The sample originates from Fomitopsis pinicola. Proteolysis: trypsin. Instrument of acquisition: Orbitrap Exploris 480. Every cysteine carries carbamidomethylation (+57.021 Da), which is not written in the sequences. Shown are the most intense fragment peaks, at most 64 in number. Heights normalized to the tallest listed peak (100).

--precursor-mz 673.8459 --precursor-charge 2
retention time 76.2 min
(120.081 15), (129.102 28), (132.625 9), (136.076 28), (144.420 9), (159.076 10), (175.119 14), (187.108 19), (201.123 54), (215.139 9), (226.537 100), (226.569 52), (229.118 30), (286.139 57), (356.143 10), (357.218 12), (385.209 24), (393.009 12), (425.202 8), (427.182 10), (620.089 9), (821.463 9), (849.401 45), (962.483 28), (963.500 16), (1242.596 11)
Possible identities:
#1 DLGVLPEEAFEK 90%
Mods: none
Molecular formula: C61H95N13O21
Monoisotopic mass: 1345.6765 Da
Precursor mass error: +0.5 ppm
Intensity explained: 49%
Order not shown by the fragments: D1-L2, P6-K12
Fragment ions: immonium F (120.081) | y1-H2O (129.102) | a2 (201.123) | b2 (229.118) | b3 (286.139) | internal PEE (356.143) | b4 (385.209) | y7++ (425.202) | internal PEEA (427.182) | y7 (849.401) | y8 (962.483)